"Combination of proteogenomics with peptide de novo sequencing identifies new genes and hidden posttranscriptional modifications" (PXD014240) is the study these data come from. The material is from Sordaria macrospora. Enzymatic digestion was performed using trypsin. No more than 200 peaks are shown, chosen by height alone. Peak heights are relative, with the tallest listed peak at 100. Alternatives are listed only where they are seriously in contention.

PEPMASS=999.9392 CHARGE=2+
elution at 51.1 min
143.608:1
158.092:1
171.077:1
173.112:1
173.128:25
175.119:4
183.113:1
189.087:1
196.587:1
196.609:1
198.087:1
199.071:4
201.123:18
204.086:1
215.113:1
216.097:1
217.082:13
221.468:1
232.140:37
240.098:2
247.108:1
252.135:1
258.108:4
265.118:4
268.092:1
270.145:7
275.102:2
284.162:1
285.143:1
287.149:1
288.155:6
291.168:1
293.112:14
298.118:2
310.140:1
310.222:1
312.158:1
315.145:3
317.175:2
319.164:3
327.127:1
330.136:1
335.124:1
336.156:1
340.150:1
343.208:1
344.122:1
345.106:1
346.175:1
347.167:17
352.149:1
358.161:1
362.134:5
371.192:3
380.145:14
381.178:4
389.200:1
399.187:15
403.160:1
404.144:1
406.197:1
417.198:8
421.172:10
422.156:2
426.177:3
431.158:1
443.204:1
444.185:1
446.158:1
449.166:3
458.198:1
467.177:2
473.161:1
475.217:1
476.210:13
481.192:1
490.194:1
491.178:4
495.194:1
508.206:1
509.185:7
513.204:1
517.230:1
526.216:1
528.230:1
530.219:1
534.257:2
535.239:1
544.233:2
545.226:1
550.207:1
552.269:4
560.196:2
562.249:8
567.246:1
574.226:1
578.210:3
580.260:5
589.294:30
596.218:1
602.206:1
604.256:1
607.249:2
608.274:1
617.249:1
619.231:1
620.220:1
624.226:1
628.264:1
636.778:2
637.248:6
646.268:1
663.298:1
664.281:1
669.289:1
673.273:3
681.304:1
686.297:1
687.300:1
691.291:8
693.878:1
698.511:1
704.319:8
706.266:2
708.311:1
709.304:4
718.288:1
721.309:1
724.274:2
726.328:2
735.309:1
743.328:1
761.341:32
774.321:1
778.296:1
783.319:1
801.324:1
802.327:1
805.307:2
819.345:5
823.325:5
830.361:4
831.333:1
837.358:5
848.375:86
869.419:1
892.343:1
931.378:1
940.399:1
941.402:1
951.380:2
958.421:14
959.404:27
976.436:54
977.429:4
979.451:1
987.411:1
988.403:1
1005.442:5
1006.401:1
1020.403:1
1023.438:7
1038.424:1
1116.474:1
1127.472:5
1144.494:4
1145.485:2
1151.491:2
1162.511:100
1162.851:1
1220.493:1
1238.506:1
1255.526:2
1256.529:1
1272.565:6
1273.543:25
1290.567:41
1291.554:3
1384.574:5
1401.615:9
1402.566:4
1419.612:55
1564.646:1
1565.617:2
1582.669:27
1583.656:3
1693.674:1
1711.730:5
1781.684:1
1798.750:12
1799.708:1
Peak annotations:
y1 +R 175.119
y2 +G 232.140
y3 +D 347.167
y4 +E 476.210
y5 +L 589.294
y6 +D 704.319
y7 +G 761.341
y8 +S 848.375
y9 +Q 976.436
y10 +W 1162.511
y11 +Q 1290.567
y12 +E 1419.612
y13 +Y 1582.669
y14 +E 1711.730
y15 +S 1798.750
b2 +SI 201.123
b3 +S 288.155
b4 +E 417.198
b5 +Y 580.260
b6 +E 709.304
b7 +Q 837.358
b8 +W 1023.438
b9 +Q 1151.491
y1-NH3 158.092
y2-NH3 215.113
y4-H2O 458.198
y7-H2O 743.328
y8-H2O 830.361
y9-H2O 958.421
y9-NH3 959.404
y10-H2O 1144.494
y11-H2O 1272.565
y11-NH3 1273.543
y11-H2O 2+ 636.778
b2-H2O 183.113
b3-H2O 270.145
b4-H2O 399.187
b5-H2O 562.249
b6-H2O 691.291
b7-H2O 819.345
a2 173.128
a4 389.200
a5 552.269
a6 681.304
SE-CO internal 189.087
QS-H2O internal 198.087
SE-H2O internal 199.071
QS internal 216.097
SE internal 217.082
EQ-H2O internal 240.098
EQ internal 258.108
EY-CO internal 265.118
EY-H2O internal 275.102
QW-CO internal 287.149
EY internal 293.112
QW internal 315.145
DLE-H2O internal 340.150
DLE internal 358.161
SEY-H2O internal 362.134
SEY internal 380.145
YEQ-H2O internal 403.160
EYE-H2O internal 404.144
YEQ internal 421.172
EYE internal 422.156
EQW-H2O internal 426.177
QWQ internal 443.204
EQW internal 444.185
SEYE internal 509.185
YEQW internal 607.249
Peptide call: SISEYEQWQSGDLEDGR - 0.99
Elemental formula: C84H123N23O34 | Theoretical neutral mass: 1997.8603 Da | Precursor error: +1.8 ppm | Bond coverage: 15 of 16 | Protein's organism: Sordaria macrospora | Neutral mass: 1997.864 Da | Order not fixed by the main ion series: S1-I2